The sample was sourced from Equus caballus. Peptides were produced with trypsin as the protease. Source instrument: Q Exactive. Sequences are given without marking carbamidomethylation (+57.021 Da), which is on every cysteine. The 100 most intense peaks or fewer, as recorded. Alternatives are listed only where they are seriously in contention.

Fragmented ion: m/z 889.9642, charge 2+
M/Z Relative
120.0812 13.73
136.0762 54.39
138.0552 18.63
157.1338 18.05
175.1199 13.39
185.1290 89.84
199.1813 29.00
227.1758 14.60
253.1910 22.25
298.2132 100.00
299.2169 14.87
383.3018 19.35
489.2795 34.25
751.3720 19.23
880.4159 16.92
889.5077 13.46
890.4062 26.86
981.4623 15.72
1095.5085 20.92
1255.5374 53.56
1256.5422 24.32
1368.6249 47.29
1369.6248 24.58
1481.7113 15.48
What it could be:
* LALIICNTEFDNLSR [0.99]
PTMs: only the fixed ones
Chemical formula: C77H127N21O25S
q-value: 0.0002
Protein match: Caspase-1 (CASP1, Q9TV13)
Location: 165-179
Species: Equus caballus
Measured neutral mass: 1777.914 Da
Peak assignments:
* 175.1199 = y1
* 489.2795 = y4
* 751.3720 = y6
* 880.4159 = y7
* 981.4623 = y8
* 1095.5085 = y9
* 1255.5374 = y10
* 1368.6249 = y11
* 1481.7113 = y12
* 185.1290 = b2
* 298.2132 = b3
* 157.1338 = a2
* 199.1813 = int(LI-CO)
* 227.1758 = int(LI)
* 120.0812 = Imm-F
* 299.2169 = b3 isotope
* 1256.5422 = y10 isotope
* 1369.6248 = y11 isotope